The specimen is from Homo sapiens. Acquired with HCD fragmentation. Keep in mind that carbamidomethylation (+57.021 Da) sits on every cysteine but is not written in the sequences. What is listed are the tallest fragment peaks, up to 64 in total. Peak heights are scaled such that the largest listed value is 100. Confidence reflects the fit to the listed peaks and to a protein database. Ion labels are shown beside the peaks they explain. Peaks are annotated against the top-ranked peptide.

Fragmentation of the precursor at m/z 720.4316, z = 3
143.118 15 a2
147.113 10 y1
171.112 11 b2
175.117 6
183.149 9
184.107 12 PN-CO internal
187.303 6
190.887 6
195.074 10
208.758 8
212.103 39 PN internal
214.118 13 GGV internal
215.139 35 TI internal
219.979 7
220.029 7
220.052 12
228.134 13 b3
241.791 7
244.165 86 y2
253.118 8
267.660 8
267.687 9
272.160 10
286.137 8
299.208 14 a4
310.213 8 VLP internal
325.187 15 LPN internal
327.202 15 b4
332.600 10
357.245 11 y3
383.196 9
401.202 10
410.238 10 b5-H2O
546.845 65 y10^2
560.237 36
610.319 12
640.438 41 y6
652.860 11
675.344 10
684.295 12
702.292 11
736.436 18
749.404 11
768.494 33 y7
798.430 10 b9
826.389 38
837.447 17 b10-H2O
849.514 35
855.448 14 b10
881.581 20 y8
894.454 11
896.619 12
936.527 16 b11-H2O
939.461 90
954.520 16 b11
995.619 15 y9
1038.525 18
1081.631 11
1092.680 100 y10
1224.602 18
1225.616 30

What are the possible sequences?
LGGVTIAQ[Deamidated]GGVLPNIQAVLLPK
Probability: 99%